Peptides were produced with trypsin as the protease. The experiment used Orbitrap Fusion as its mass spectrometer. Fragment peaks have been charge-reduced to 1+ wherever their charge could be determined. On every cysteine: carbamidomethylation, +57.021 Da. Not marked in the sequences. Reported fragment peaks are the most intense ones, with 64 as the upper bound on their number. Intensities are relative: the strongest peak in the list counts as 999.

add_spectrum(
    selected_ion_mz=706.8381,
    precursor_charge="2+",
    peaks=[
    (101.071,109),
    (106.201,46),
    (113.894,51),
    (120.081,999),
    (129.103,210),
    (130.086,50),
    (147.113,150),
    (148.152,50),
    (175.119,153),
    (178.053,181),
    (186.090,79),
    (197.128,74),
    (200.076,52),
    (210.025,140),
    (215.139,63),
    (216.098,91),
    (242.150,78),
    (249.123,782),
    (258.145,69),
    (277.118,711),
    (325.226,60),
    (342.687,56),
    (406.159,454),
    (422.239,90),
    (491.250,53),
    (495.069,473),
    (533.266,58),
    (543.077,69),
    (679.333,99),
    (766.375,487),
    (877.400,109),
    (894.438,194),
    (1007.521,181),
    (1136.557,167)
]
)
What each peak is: 101.07: imm. Q | 120.08: imm. F | 129.10: y1-H2O | 130.09: y1-NH3 | 147.11: y1 | 216.10: QS internal | 242.15: LQ internal | 249.12: a2 | 258.15: y2-NH3 | 277.12: b2 | 406.16: b3 | 422.24: y3 | 533.27: y4-H2O | 679.33: y5 | 766.38: y6 | 877.40: y7-NH3 | 894.44: y7 | 1007.52: y8 | 1136.56: y9
What it could be: {"FEELQSQEFQK": "99%"}
Mods: none
Theoretical neutral mass: 1411.6620 Da
Error: -0.2 ppm
Matched intensity: 76%
Bonds covered: 7 of 10
Neutral mass: 1411.662 Da
Residues the ladder does not order: F1-E2, Q7-E8, F9-Q10